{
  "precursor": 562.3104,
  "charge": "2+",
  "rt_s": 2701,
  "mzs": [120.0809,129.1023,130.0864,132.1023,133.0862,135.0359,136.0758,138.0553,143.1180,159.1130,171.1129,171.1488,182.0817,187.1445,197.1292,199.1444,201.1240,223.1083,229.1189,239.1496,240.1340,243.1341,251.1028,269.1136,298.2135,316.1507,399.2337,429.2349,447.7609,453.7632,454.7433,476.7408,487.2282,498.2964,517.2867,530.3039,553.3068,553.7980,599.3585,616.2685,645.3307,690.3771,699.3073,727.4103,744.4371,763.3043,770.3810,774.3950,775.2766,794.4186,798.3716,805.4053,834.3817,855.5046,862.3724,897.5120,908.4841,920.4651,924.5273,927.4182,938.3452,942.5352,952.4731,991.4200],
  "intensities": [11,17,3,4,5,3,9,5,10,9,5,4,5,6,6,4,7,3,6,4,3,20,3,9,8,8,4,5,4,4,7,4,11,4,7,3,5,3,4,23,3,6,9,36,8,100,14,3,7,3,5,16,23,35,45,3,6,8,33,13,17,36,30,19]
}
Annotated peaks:
| m/z | ion |
|---|---|
| 182.08 | y1 |
| 269.11 | y2 |
| 243.13 | b2 |
| 399.23 | b3 |
| 498.30 | b4 |
| 599.36 | b5 |
| 727.41 | b6 |
| 855.50 | b7 |
| 942.54 | b8 |
| 251.10 | y2-H2O |
| 924.53 | b8-H2O |
| 553.31 | parent-H2O++ |
| 553.80 | parent-NH3++ |
| 136.08 | imm. Y |
Top hit: [+42.0106]-SIRVTQKSY
Match probability: 99%
Chemical formula: C49H82N14O16 | Error: +2.6 ppm | Matched intensity: 28% | Backbone bonds with an ion: 7 of 8 | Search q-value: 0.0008 | Protein's organism: Homo sapiens | Measured neutral mass: 1122.606 Da | Order not shown by the fragments: S1-I2
Further peaks fit a co-eluting peptide: RNTDEM[+15.9949]VEL/2 at m/z 561.76, with y1 132.10, b4 487.23, b5 616.27, b6 763.30, b7 862.37, b8 991.42

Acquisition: The origin of the sample is Homo sapiens. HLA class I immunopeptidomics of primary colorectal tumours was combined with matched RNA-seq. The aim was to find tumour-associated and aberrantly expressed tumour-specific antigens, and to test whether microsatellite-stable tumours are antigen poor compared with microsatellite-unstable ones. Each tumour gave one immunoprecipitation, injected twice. Experimental condition: material: primary tumor tissue (colon); clinical group: colorectal adenocarcinoma; extract: HLA class I peptides (W6/32 immunoprecipitation). Protease treatment was omitted before the peptides were measured. Instrument: Orbitrap Ascend.